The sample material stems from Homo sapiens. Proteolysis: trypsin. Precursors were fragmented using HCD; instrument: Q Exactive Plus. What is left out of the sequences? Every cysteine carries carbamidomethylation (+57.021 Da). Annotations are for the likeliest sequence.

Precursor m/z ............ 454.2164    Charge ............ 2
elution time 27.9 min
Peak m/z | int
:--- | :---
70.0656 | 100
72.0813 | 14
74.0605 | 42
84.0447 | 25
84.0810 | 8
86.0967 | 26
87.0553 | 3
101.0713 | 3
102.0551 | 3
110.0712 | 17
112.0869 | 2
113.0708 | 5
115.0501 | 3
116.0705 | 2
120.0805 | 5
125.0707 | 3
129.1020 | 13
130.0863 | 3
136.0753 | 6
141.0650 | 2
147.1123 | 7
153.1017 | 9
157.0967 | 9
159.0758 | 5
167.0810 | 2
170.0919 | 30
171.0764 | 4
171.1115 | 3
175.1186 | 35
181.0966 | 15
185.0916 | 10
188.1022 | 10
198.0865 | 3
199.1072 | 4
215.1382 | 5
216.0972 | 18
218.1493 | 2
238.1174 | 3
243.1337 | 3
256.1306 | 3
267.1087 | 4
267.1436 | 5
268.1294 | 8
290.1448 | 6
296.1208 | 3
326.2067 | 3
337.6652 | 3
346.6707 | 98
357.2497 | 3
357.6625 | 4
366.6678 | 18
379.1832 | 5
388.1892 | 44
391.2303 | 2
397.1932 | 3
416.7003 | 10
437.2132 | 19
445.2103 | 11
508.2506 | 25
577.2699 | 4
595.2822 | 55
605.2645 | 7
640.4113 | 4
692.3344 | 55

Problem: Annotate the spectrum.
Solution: {"y(1)": 175.1186, "y(2)": 290.1448, "y(3)": 437.2132, "y(4)": 508.2506, "y(5)": 595.2822, "y(6)": 692.3344, "y(6)^2": 346.6707, "y(7)^2": 397.1932, "b(2)": 115.0501, "b(3)": 216.0972, "y(5)-18": 577.2699, "y(6)-18^2": 337.6652, "y(7)-18^2": 388.1892, "y(8)-18^2": 416.7003, "b(3)-18": 198.0865, "a(2)": 87.0553, "a(3)": 188.1022, "precursor-18^2": 445.2103, "internal GT-18": 141.0650, "internal PS-28": 157.0967, "internal GT": 159.0758, "internal PS-18": 167.0810, "internal TP-28": 171.1115, "internal TP-18": 181.0966, "internal PS": 185.0916, "internal TP": 199.1072, "internal GTP-18": 238.1174, "internal GTP": 256.1306, "imm(P)": 70.0656, "imm(T)": 74.0605, "imm(R-17)": 112.0869, "imm(F)": 120.0805}

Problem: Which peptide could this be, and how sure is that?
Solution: GGTPSAFDR
Est. probability: 0.99
Also possible: none

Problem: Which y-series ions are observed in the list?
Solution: y1, y2, y3, y4, y5, y6 and y7.

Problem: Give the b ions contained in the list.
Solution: b2 and b3.